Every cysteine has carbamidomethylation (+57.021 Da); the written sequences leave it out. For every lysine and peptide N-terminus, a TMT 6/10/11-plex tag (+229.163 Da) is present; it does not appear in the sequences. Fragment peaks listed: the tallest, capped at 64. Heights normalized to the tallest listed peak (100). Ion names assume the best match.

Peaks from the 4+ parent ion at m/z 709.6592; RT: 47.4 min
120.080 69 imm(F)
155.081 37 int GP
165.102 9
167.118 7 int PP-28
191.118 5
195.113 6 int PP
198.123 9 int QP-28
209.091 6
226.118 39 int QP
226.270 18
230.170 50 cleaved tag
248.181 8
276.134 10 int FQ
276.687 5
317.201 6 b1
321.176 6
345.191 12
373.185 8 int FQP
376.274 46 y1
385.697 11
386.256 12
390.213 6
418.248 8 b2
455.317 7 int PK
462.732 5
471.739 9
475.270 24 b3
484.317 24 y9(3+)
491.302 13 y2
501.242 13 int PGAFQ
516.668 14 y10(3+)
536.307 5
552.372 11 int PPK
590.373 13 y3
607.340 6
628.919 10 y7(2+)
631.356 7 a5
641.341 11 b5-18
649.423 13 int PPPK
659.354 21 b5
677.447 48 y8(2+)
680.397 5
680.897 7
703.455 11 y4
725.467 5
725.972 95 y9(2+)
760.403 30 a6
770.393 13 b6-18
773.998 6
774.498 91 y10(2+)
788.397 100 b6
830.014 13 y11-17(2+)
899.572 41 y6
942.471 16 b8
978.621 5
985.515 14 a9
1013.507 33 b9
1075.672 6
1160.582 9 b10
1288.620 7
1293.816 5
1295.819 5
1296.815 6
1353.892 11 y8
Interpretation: STGPSEPGAFQPPPKPVIVDK
Probability: 0.99
Modifications: only the fixed ones
Precursor mass error: -2.6 ppm
Share of listed intensity explained: 85%
Backbone bonds with an ion: 17 of 20
Protein match: Large ribosomal subunit protein bL19m (MRPL19, P49406)
Measured neutral mass: 2834.608 Da
Cleavage: one end was not made by the enzyme

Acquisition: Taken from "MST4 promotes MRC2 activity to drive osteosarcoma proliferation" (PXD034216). The sample material stems from Homo sapiens. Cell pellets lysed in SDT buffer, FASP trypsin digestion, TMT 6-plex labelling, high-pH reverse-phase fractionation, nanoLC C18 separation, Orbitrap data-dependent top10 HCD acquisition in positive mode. Conditions of this sample: strain: SaOS-2; material: osteosarcoma cells; tmt mix: MST4 overexpression and empty vector control, three replicates each. Protease: trypsin. Fragment spectra were generated by HCD and measured on Orbitrap Fusion.